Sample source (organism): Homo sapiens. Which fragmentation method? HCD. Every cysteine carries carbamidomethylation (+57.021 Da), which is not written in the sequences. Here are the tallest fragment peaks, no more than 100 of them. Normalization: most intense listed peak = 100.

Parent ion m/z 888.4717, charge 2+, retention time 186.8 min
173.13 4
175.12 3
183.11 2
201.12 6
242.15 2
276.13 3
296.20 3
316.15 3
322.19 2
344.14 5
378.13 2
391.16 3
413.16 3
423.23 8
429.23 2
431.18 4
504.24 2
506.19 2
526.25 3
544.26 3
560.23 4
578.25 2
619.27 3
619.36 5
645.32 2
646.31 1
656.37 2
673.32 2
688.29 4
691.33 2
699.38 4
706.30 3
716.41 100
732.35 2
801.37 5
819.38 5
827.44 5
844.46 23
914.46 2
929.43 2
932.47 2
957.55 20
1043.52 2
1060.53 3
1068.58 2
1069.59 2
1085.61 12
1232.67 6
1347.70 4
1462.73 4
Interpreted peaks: {"173.13": "a2", "175.12": "y1", "183.11": "b2-H2O", "201.12": "b2", "242.15": "int QL", "276.13": "int FQ", "296.20": "b3-H2O", "316.15": "int SLD", "322.19": "y2", "344.14": "int LDD", "378.13": "int DDF", "391.16": "int DFQ", "423.23": "y3", "429.23": "b4", "431.18": "int SLDD", "504.24": "int DFQL", "506.19": "int DDFQ", "526.25": "b5-H2O", "544.26": "b5", "619.36": "y5", "673.32": "b6-H2O", "691.33": "b6", "699.38": "y6-NH3", "716.41": "y6", "801.37": "b7-H2O", "819.38": "b7", "827.44": "y7-NH3", "844.46": "y7", "914.46": "b8-H2O", "932.47": "b8", "957.55": "y8", "1060.53": "b9", "1068.58": "y9-NH3", "1069.59": "y9-NH3 iso1", "1085.61": "y9", "1232.67": "y10", "1347.70": "y11", "1462.73": "y12"}
Candidates:
* LSLDDFQLQPPVTFR | 99%
Mods: none | Formula: C82H126N20O24 | Theoretical neutral mass: 1774.9254 Da | Mass error: +1.9 ppm | Cleavages seen: 12 of 14 | Measured neutral mass: 1774.929 Da